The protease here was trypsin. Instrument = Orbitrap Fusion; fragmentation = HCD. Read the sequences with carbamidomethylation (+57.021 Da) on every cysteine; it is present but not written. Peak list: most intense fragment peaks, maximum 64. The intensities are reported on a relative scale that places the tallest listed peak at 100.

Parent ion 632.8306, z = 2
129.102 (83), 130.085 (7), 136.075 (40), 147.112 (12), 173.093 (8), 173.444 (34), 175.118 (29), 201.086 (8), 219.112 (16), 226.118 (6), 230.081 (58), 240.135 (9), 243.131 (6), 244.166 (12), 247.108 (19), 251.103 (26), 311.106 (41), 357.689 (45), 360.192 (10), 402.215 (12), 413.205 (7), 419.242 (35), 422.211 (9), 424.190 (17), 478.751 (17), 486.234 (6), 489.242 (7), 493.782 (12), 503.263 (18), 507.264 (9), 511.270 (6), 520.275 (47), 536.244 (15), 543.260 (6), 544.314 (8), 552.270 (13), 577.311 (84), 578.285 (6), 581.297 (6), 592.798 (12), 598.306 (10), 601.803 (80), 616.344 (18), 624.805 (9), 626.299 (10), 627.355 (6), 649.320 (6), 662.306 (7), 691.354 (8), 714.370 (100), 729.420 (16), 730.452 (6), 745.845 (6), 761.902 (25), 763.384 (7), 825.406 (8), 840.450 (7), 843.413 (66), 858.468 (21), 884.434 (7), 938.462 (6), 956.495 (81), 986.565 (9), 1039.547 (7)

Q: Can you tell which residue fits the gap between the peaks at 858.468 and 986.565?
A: The separation is 128.097, consistent with lysine (K) at residue mass 128.095.

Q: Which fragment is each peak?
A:
m/z 129.102: y1-H2O
m/z 130.085: y1-NH3
m/z 136.075: imm. Y
m/z 147.112: y1
m/z 251.103: a2
m/z 486.234: y4-NH3
m/z 493.782: y8++
m/z 503.263: y4
m/z 536.244: b4
m/z 616.344: y5
m/z 649.320: b5
m/z 729.420: y6
m/z 840.450: y7-H2O
m/z 858.468: y7
m/z 986.565: y8

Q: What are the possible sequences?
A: DYKEILNQNK (99%)

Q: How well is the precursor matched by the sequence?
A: Calc. m/z 632.8302, error +0.6 ppm.

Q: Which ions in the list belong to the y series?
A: y1, y4, y5, y6, y7 and y8.

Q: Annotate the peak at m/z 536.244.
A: The peak at m/z 536.244 is b4: the first 4 residues (DYKE), charge 1+.